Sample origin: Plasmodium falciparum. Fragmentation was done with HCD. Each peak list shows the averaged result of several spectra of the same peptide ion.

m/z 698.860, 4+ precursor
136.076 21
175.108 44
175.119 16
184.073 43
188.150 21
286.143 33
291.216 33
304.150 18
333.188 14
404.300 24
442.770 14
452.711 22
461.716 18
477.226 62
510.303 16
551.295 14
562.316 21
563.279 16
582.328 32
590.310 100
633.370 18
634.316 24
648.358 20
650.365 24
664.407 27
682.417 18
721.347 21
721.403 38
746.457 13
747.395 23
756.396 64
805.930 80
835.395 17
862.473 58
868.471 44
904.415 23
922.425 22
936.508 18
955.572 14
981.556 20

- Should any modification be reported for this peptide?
  Yes, report an iTRAQ 4-plex tag on the N-terminus and an iTRAQ 4-plex tag on K15.

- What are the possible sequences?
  {"[+144.1021]-SMNIMNSFLVDTFEK[+144.1021]IATEASR": "99%"}

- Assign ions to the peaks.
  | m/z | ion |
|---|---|
| 590.310 | b4+ |
| 805.930 | y13++ |
| 756.396 | y12++ |
| 477.226 | b3+ |
| 862.473 | y14++ |
| 634.316 | y6+ |
| 650.365 | TFEK[+144.1021] internal |
| 747.395 | y7+ |
| 904.415 | b7-H2O+ |
| 922.425 | b7+ |
| 562.316 | a4+ |
| 721.347 | b5+ |
| 648.358 | y10++ |
| 835.395 | b6+ |
| 563.279 | y5+ |
| 510.303 | y8++ |
| 175.119 | y1+ |
| 333.188 | y3+ |

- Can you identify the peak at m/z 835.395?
  Assignment for m/z 835.395: b6+, i.e. the first 6 residues (SMNIMN), charge 1+.

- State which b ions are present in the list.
  b3, b4, b5, b6 and b7.

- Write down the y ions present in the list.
  y1, y3, y5, y6, y7, y8, y10, y12, y13 and y14.